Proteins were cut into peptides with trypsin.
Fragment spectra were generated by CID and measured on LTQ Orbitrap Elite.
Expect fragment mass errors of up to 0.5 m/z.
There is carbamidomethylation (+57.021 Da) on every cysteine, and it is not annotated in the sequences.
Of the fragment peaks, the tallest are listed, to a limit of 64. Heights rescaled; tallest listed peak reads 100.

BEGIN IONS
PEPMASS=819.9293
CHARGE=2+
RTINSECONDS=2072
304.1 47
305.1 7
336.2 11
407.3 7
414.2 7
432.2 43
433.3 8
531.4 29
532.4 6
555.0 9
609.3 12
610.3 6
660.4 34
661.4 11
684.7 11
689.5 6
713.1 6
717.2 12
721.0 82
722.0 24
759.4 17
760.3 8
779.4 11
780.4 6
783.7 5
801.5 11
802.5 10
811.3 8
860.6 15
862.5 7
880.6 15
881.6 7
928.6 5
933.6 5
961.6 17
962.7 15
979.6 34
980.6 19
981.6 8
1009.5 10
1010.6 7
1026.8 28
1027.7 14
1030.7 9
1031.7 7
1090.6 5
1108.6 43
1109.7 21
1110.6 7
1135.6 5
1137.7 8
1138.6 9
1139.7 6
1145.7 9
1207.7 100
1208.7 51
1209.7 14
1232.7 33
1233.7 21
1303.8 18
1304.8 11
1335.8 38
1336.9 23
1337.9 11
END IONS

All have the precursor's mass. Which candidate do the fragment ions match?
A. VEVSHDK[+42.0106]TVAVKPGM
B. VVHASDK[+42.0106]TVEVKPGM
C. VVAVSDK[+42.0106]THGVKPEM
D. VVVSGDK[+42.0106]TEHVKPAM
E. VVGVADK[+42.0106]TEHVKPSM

Option B: VVHASDK[+42.0106]TVEVKPGM. For the b and y ions, the match counts are 9 for A, 22 for B, 4 for C, 3 for D and 3 for E.

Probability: 0.99
Identified fragments: 304.1 (y3) | 336.2 (b3) | 407.3 (b4) | 414.2 (y4-H2O) | 432.2 (y4) | 433.3 (y4 13C) | 531.4 (y5) | 532.4 (y5 13C) | 555.0 (b10²⁺) | 609.3 (b6) | 610.3 (b6 13C) | 660.4 (y6) | 661.4 (y6 13C) | 717.2 (b13²⁺) | 721.0 (y13²⁺) | 759.4 (y7) | 760.3 (y7 13C) | 779.4 (b7) | 780.4 (b7 13C) | 811.3 (parent-H2O²⁺) | 860.6 (y8) | 862.5 (b8-H2O) | 880.6 (b8) | 881.6 (b8 13C) | 961.6 (b9-H2O) | 979.6 (b9) | 980.6 (b9 13C) | 1030.7 (y9) | 1031.7 (y9 13C) | 1090.6 (b10-H2O) | 1108.6 (b10) | 1109.7 (b10 13C) | 1145.7 (y10) | 1207.7 (b11) | 1208.7 (b11 13C) | 1232.7 (y11) | 1233.7 (y11 13C) | 1303.8 (y12) | 1304.8 (y12 13C) | 1335.8 (b12) | 1336.9 (b12 13C)